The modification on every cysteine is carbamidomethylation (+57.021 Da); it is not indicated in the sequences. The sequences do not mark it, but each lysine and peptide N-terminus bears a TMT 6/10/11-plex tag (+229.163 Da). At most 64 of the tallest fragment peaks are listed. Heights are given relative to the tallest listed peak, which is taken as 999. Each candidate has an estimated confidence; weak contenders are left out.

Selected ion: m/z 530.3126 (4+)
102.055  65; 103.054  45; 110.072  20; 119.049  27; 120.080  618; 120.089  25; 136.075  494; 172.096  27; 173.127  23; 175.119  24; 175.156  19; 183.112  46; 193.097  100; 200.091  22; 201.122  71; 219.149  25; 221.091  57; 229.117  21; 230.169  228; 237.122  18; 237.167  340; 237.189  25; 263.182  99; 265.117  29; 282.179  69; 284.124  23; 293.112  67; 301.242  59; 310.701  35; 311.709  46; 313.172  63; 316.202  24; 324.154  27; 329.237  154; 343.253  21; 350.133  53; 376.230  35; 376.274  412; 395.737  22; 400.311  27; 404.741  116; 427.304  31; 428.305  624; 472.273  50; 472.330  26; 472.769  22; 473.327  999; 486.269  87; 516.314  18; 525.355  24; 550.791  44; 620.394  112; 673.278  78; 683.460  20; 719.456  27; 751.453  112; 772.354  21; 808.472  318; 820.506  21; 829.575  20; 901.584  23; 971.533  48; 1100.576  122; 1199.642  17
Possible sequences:
1) VVPPEGYEVVTVFPK | very strong
Modified residues: only the fixed ones; Monoisotopic mass: 2117.2178 Da; Error: +1.6 ppm; Matched intensity: 83%; Bonds covered: 13 of 14; Source protein: PDZ and LIM domain 1 (PDLIM1, A0A8V0ZLR0); Observed mass: 2117.221 Da; Residues the ladder does not order: P4-E5
Peaks accounted for:
376.274  y1
473.327  y2
237.167  y2^2
620.394  y3
310.701  y3^2
719.456  y4
820.506  y5
329.237  b1
428.305  b2
525.355  b3
751.453  b5
808.472  b6
971.533  b7
1100.576  b8
1199.642  b9
301.242  a1
400.311  a2
173.127  internal VT-CO
183.112  internal VT-H2O
193.097  internal GY-CO
201.122  internal VT
221.091  internal GY
229.117  internal EV
265.117  internal YE-CO
284.124  internal PEG
293.112  internal YE
324.154  internal PPE
350.133  internal EGY
673.278  internal PPEGYE
102.055  imm E
120.080  imm F
136.075  imm Y
230.169  cleaved tag

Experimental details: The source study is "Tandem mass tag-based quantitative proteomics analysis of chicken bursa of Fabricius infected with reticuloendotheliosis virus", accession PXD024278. The analysed material came from Gallus gallus. Recorded for this sample: strain: specific-pathogen-free chicken; material: bursa of Fabricius; fraction: 5. Digested with trypsin. Instrument and fragmentation method: Q Exactive Plus, HCD.